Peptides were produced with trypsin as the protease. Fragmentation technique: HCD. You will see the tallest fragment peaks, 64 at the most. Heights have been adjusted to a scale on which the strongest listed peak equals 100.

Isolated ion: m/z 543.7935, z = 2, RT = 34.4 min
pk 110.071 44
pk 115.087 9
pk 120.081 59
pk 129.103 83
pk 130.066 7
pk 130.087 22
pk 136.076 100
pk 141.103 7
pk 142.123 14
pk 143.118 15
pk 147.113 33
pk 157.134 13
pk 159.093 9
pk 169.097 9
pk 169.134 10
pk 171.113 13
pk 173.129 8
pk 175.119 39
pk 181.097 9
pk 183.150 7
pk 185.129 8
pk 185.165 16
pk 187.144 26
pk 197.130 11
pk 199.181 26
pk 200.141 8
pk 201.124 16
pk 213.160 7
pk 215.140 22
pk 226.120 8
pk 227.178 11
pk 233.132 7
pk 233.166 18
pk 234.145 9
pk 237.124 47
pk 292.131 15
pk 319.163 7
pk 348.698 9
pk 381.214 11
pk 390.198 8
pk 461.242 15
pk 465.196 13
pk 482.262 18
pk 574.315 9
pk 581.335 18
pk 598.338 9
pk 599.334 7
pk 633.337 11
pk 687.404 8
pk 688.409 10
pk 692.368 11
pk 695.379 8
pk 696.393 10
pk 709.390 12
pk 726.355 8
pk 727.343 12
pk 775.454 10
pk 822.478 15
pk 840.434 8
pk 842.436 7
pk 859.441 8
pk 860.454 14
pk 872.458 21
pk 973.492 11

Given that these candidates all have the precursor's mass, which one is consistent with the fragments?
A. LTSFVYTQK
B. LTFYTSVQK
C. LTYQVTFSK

C, namely LTYQVTFSK.

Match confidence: very high, 99%
Annotated peaks: [(136.08, "Imm-Y"), (129.10, "y1-H2O"), (120.08, "Imm-F"), (147.11, "y1"), (187.14, "a2"), (130.09, "y1-NH3"), (215.14, "b2"), (872.46, "y7"), (581.34, "y5"), (482.26, "y4"), (709.39, "y6"), (197.13, "b2-H2O"), (973.49, "y8"), (381.21, "y3"), (692.37, "y6-NH3"), (234.15, "y2")]